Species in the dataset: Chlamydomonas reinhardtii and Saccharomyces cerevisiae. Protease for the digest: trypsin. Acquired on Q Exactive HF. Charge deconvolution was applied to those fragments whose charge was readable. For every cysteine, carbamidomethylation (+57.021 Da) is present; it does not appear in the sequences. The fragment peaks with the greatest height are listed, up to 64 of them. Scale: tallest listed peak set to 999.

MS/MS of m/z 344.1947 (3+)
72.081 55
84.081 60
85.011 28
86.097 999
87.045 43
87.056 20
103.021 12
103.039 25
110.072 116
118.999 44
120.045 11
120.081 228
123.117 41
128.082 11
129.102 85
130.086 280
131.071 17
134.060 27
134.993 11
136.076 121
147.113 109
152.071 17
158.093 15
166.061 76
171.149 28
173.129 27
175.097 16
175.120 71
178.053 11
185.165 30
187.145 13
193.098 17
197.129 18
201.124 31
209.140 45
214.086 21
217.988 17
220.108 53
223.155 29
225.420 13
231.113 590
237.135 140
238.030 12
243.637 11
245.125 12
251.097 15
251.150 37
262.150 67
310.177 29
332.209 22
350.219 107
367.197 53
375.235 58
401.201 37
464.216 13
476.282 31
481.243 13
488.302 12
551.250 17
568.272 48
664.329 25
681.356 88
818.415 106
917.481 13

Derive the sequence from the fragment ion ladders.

A precursor at m/z 344.1947 with charge 3+ means a neutral mass of 1029.562 Da.

The y series goes from the C-terminus, and its starting value is water plus a proton (19.018):
y1 147.113: +128.095 = K
y2 310.177: +163.064 = Y
y3 367.197: +57.020 = G
y4 481.243: +114.046 = N
y5 568.272: +87.029 = S
y6 681.356: +113.084 = L/I
y7 818.415: +137.059 = H
y8 917.481: +99.066 = V
Going from the last y ion to the whole peptide (MH+): 113.09 = L/I

So the match is LVHLSNGYK, and its mass works out to 1029.561 Da. The ladders do not distinguish L from I.

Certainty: secure
Ions assigned: 72.08 imm V; 84.08 imm K-NH3; 86.10 imm L/I; 87.06 imm N; 110.07 imm H; 129.10 y1-H2O; 130.09 y1-NH3; 136.08 imm Y; 147.11 y1; 173.13 int. LS-CO; 185.17 a2; 201.12 int. LS; 209.14 int. VH-CO; 223.16 int. HL-CO; 237.14 int. VH; 251.15 int. HL; 310.18 y2; 332.21 b3-H2O; 350.22 b3; 367.20 y3; 401.20 y7-NH3++; 464.22 y4-NH3; 481.24 y4; 551.25 y5-NH3; 568.27 y5; 664.33 y6-NH3; 681.36 y6; 818.42 y7; 917.48 y8